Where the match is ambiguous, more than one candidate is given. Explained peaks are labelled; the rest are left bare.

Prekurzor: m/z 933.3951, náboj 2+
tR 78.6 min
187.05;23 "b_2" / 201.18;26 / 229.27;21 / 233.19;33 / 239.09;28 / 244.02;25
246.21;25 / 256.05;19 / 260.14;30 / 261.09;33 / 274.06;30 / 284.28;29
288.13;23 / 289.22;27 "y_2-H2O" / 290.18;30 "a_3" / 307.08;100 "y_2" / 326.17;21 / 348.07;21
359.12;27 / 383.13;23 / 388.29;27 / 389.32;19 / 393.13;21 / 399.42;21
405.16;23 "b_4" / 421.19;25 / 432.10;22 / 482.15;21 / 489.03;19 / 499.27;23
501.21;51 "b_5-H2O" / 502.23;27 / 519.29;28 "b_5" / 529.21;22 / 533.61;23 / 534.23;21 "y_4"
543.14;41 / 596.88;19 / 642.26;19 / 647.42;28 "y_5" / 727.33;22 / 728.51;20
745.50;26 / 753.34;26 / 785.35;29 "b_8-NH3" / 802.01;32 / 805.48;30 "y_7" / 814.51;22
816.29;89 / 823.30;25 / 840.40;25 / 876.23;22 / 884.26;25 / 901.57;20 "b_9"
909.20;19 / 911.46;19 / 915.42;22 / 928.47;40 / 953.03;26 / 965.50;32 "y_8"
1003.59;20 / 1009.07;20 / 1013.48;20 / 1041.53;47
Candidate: GEMSNPGEVC(+57.02)SALNLC(+57.02)Q
Assignment confidence: almost certain
Competing matches: -
Modifications: carbamidomethylation on C10 and carbamidomethylation on C16 | Molecular formula: C73H120N22O29S3 | Calculated mass: 1864.7754 Da | Error: +0.1 ppm | Matched intensity: 25% | Bond coverage: 8 of 16 | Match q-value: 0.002 | Protein: Prosaposin (Psap, Q61207) | Protein positions: 123-139 | Species: Mus musculus | Cleavage: one end was not made by the enzyme | Residues whose order the peaks leave open: G1-E2, M3-S4, P6-V9, S11-A12, N14-L15, C16-Q17

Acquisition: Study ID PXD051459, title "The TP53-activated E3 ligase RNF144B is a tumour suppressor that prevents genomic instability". In terms of species, the sample is from Mus musculus. Recorded for this sample: material: oncogene-expressing (E1A, HRas G12V) mouse embryonic fibroblasts; genotype: Rnf144b knockdown (shRNA); medium: DMEM with 10% FBS. Digest: trypsin. MS instrument: Orbitrap Eclipse | fragmentation: HCD. Fragment masses are of low resolution, good to about 0.5 m/z.